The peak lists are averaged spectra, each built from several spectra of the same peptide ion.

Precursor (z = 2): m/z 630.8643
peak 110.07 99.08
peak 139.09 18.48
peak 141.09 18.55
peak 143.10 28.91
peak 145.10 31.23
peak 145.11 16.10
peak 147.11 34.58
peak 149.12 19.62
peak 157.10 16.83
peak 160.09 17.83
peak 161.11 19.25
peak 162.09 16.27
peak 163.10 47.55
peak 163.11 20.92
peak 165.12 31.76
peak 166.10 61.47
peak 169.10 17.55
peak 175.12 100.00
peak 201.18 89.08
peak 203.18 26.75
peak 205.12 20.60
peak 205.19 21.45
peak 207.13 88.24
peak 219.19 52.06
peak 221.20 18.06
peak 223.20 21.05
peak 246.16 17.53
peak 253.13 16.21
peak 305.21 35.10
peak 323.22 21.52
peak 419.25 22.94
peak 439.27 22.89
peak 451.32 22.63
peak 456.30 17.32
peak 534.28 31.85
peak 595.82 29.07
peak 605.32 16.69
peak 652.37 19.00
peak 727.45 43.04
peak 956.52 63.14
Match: [+304.2054]-NDALSPAIR
Assignment confidence: 99%
Modifications: an iTRAQ 8-plex tag on the N-terminus | Intensity explained: 22% | Backbone bonds with an ion: 5 of 8 | Protein: Dihydrolipoyllysine-residue succinyltransferase component of 2-oxoglutarate dehydrogenase complex (sucB, P0AFG6) | Location: 111-119 | Species: Escherichia coli | Residues whose order the peaks leave open: L4-S5, P6-I8
Peak identities: 175.12 -> y1 +R | 456.30 -> y4 +PAI | 727.45 -> y7 +ALS | 419.25 -> b1 +[+304.2054]-N | 534.28 -> b2 +D | 605.32 -> b3 +A | 439.27 -> y4-NH3 | 305.21 -> intact tag

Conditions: The material is from Escherichia coli. Fragmented using HCD.